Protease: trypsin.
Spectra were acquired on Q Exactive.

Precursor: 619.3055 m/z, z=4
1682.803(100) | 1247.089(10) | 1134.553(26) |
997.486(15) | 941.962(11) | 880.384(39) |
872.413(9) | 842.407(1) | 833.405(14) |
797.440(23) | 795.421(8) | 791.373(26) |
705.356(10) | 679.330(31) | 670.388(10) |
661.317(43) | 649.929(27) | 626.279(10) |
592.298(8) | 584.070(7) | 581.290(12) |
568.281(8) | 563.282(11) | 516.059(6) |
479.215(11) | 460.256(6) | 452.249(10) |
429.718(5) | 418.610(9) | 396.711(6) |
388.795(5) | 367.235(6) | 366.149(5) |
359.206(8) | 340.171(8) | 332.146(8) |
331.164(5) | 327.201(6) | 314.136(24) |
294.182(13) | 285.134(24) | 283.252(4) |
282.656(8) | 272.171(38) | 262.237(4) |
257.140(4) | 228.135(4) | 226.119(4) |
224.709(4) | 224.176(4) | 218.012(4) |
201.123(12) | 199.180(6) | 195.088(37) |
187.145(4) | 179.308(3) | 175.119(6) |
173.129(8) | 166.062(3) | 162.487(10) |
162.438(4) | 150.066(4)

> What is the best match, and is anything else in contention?
GHHFLSITGDKFHSDTIESAFK - almost certain

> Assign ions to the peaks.
y15 (1682.803); b6-18 (661.317); b2 (195.088); b6 (679.330); y14^2 (791.373); y10 (1134.553); int(HF) (285.134); b3-18 (314.136); y9 (997.486); y2 (294.182); y5 (581.290); int(LS) (201.123); b4 (479.215); y5-18 (563.282); y17^2 (941.962); y4 (452.249); y12^2 (705.356); y7 (795.421); b5 (592.298); b6^2 (340.171); b3 (332.146); int(LS-28) (173.129); b7^2 (396.711); b6-18^2 (331.164); int(HF-28) (257.140)

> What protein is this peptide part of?
Hemopexin (LOC113108436, A0A6P6Q1Q3, Carassius auratus), residues 279 to 300; it is shared, with other genes numbering 2.

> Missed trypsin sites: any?
Missed after K11; count 1.

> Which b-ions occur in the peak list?
b2, b3, b4, b5, b6 and b7.

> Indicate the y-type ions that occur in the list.
y2, y4, y5, y7, y9, y10, y12, y14, y15 and y17.